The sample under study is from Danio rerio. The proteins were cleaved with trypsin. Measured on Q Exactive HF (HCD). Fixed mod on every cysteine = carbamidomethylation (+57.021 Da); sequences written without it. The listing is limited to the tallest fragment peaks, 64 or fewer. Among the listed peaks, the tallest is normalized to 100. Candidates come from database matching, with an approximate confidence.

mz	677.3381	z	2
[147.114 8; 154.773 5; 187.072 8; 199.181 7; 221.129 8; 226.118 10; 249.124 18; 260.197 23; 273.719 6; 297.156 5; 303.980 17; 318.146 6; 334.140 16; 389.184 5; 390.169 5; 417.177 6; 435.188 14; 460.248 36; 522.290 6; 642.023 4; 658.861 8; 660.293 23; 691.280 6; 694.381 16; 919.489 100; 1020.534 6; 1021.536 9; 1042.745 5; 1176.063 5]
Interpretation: ADFTPQATFDIK 0.99
Mods: none | Bond coverage: 7 of 11 | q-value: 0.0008 | From protein: Pyruvate dehydrogenase E1 subunit alpha 1a isoform X1 (pdha1a, A0AC58JI97) | Taxon: Danio rerio | Specificity: one end was not made by the enzyme | Order taken from the database: A1-D2, P5-Q6, A7-T8, F9-D10
Peak labels:
mz,ion
147.114,y1
187.072,b2
221.129,internal-FT-CO
226.118,internal-PQ
249.124,internal-FT
260.197,y2
297.156,internal-PQA
334.140,b3
417.177,b4-H2O
435.188,b4
460.248,y8++
522.290,y4
660.293,b6
694.381,y6
919.489,y8
1020.534,y9